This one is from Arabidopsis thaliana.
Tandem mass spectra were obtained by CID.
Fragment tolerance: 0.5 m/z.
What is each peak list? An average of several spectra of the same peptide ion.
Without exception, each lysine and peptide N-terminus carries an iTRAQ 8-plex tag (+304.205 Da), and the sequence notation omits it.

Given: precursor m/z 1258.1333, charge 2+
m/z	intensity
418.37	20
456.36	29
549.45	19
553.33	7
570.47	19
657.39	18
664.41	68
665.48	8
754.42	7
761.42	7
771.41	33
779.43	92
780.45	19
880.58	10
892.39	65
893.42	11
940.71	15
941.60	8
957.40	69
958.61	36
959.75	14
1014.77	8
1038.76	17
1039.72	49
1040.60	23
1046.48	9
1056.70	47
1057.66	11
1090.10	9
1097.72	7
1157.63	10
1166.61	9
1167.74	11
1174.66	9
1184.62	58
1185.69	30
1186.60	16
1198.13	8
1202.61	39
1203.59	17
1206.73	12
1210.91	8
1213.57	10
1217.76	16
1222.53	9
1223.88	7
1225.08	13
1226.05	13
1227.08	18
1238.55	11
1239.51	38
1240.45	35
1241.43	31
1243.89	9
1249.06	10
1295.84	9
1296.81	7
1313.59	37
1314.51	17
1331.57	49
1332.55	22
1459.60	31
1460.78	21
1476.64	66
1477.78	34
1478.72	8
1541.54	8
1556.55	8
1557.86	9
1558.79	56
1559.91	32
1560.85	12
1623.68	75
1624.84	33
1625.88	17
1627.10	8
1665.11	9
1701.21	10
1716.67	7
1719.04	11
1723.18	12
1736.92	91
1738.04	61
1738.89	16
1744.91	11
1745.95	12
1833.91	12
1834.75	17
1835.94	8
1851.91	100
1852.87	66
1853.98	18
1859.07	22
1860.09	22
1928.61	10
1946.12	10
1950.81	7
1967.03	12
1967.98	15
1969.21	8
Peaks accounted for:
- y4, 456.36
- y5 +N, 570.47
- y6 +S, 657.39
- y7 +N, 771.41
- y8 +W, 957.40
- y9 +V, 1056.70
- y10 +Q, 1184.62
- y11 +E, 1313.59
- y12 +Y, 1476.64
- y13 +F, 1623.68
- y14 +I, 1736.92
- y15 +D, 1851.91
- y16 +D, 1967.03
- b1 +I, 418.37
- b2 +M, 549.45
- b3 +D, 664.41
- b4 +D, 779.43
- b5 +I, 892.39
- b6 +F, 1039.72
- b7 +Y, 1202.61
- b8 +E, 1331.57
- b9 +Q, 1459.60
- b10 +V, 1558.79
- b11 +W, 1744.91
- b12 +N, 1859.07
- b13 +S, 1946.12
- y5-NH3, 553.33
- y7-NH3, 754.42
- y10-H2O, 1166.61
- y15-H2O, 1833.91
- b4-H2O, 761.42
- a7, 1174.66
- parent-H2O^2, 1249.06
- b3 13C, 665.48
- b4 13C, 780.45
- b5 13C, 893.42
- b6 13C, 1040.60
- y9 13C, 1057.66
- y10 13C, 1185.69
- b7 13C, 1203.59
- y11 13C, 1314.51
- b8 13C, 1332.55
- b9 13C, 1460.78
- y12 13C, 1477.78
- b10 13C, 1559.91
- y13 13C, 1624.84
- y14 13C, 1738.04
- b11 13C, 1745.95
- y15 13C, 1852.87
- b12 13C, 1860.09
- y16 13C, 1967.98
Proposed peptide: IMDDIFYEQVWNSNPALR, probability 99%
PTMs: only the fixed ones
Chemical formula: C107[13C]7H171N28[15N]O33S
Matched intensity: 73%
Bond coverage: 14 of 17
Protein match: Nudix hydrolase 3 (NUDT3, Q8L831)
Location: 233-250
Protein's organism: Arabidopsis thaliana